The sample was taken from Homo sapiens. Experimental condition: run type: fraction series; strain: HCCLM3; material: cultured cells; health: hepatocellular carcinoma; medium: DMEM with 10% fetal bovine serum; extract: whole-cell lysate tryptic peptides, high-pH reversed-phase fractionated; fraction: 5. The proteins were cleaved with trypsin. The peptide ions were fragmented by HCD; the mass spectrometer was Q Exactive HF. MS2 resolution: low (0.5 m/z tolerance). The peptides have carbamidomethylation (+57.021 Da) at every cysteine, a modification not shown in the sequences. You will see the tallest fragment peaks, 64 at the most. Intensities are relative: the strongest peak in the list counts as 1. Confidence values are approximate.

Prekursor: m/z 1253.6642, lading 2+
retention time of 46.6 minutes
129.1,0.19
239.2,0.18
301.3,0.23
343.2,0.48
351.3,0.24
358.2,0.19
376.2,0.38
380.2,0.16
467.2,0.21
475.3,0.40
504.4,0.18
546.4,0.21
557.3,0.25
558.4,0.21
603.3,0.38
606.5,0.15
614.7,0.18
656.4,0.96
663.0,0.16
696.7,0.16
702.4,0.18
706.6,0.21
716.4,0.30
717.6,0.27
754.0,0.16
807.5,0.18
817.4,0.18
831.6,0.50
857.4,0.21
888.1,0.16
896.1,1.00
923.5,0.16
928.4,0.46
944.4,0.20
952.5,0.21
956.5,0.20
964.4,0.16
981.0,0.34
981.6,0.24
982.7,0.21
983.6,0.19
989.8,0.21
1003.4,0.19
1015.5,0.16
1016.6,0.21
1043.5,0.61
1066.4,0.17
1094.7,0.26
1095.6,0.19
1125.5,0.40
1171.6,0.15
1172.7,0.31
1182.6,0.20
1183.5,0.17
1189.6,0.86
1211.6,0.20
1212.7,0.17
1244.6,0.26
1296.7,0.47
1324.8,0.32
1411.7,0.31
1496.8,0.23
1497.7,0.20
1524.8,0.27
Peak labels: 376.2 y4, 475.3 y5, 546.4 y6, 603.3 y7, 716.4 y8, 1095.6 y11, 1182.6 y12, 343.2 b3, 656.4 b6, 857.4 b8, 956.5 b9, 1043.5 b10, 1211.6 b12, 606.5 b12²⁺, 1324.8 b13, 663.0 b13²⁺, 1411.7 b14, 1524.8 b15, 831.6 b16²⁺, 896.1 b17²⁺, 952.5 b18²⁺, 981.0 b19²⁺, 1016.6 b20²⁺, 1094.7 b22²⁺, 129.1 y1-H2O, 301.3 y3-H2O, 358.2 y4-H2O, 1015.5 a10, 1496.8 a15, 1244.6 p-H2O²⁺, 1183.5 y12 iso1, 1212.7 b12 iso1
Call: SVRPTDSNVSPAISIHEIGAVGATK
Assignment confidence: very strong, 99%
Mods: none
Formula: C107H180N32O37
Backbone bonds with an ion: 16 of 24
Organism: Homo sapiens
Measured neutral mass: 2505.314 Da